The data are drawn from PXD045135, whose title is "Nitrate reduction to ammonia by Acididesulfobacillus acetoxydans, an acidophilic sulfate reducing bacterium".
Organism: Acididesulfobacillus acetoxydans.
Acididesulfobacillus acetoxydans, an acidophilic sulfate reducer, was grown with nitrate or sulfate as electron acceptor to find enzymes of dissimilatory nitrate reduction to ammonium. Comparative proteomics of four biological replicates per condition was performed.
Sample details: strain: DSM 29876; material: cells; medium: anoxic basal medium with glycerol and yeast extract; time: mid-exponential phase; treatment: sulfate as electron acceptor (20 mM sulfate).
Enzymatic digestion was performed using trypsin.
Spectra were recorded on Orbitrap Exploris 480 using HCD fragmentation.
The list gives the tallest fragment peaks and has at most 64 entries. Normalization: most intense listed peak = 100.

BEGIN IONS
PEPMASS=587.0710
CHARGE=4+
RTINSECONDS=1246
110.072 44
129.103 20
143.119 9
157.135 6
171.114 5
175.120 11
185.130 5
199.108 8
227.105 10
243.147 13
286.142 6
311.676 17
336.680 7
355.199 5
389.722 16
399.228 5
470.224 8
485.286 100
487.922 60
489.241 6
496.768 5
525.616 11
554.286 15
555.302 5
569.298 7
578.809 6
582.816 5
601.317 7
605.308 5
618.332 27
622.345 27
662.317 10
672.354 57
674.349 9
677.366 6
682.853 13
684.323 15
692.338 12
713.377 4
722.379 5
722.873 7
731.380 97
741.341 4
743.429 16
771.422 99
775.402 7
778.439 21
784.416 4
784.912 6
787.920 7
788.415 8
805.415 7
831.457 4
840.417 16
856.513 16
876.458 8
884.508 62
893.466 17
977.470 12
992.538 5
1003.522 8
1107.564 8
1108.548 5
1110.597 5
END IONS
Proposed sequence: ERIMAAVLPEKDVDGVHPVNR
Chance of being right: 0.99
Molecular formula: C101H169N31O31S
Monoisotopic mass: 2344.2321 Da
Mass error: +9.7 ppm
Share of listed intensity explained: 85%
Bonds covered: 13 of 20
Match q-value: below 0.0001
Protein's organism: Acididesulfobacillus acetoxydans
Measured neutral mass: 2344.255 Da
Peak labels: y1 = 175.12, y4 = 485.29, y4 2+ = 243.15, y5 = 622.35, y5 2+ = 311.68, y7 = 778.44, y7 2+ = 389.72, y8 = 893.47, y9 = 992.54, y9 2+ = 496.77, y10 = 1107.56, y10 2+ = 554.29, y11 2+ = 618.33, y12 2+ = 682.85, y13 2+ = 731.38, y13 3+ = 487.92, y14 2+ = 787.92, y14 3+ = 525.62, b5 = 601.32, b6 = 672.35, b6 2+ = 336.68, b7 = 771.42, b8 = 884.51, b10 = 1110.60, b12 2+ = 677.37, b14 2+ = 784.42, y13-H2O 2+ = 722.38, y13-NH3 2+ = 722.87, b14-H2O 2+ = 775.40, a7 = 743.43, a8 = 856.51, parent-NH3 4+ = 582.82, AV-CO internal = 143.12, AV internal = 171.11, PE-CO internal = 199.11, PE internal = 227.11, PEK internal = 355.20, PEKD internal = 470.22, PEKDV internal = 569.30, PEKDVD internal = 684.32, imm. H = 110.07, b14 2+ M+1 = 784.91, y14 2+ M+1 = 788.42